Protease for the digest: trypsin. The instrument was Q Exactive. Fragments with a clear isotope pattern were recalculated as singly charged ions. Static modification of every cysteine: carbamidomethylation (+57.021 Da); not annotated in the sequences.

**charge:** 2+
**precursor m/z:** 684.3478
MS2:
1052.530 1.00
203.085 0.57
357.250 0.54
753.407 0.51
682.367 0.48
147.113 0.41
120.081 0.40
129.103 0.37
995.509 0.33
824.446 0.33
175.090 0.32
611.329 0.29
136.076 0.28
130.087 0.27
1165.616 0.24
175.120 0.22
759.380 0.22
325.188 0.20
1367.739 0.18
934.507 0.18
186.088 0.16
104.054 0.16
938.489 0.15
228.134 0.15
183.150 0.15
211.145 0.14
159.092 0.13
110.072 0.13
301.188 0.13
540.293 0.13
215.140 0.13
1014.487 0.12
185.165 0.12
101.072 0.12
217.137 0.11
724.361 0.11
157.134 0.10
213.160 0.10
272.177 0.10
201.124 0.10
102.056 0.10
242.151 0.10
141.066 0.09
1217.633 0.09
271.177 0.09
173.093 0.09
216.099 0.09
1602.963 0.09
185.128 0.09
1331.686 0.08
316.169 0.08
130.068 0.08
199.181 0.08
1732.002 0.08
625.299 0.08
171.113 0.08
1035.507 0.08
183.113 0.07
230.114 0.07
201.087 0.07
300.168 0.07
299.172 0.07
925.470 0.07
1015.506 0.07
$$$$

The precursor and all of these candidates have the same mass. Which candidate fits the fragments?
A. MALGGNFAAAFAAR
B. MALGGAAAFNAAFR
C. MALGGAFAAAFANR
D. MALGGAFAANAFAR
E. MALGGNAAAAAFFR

E, sequence MALGGNAAAAAFFR. b and y ions matched in the spectrum: 8 for A, 7 for B, 7 for C, 7 for D and 12 for E.

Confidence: 0.99
Explained peaks:
| m/z | ion |
|---|---|
| 104.054 | M immonium |
| 120.081 | F immonium |
| 157.134 | AL-CO internal |
| 171.113 | LG internal |
| 175.090 | a2 |
| 175.120 | y1 |
| 185.128 | AL internal |
| 186.088 | NA internal |
| 203.085 | b2 |
| 228.134 | LGG internal |
| 242.151 | ALG internal |
| 299.172 | ALGG internal |
| 316.169 | b3 |
| 540.293 | y4 |
| 611.329 | y5 |
| 682.367 | y6 |
| 753.407 | y7 |
| 824.446 | y8 |
| 938.489 | y9 |
| 995.509 | y10 |
| 1035.507 | y11-NH3 |
| 1052.530 | y11 |
| 1165.616 | y12 |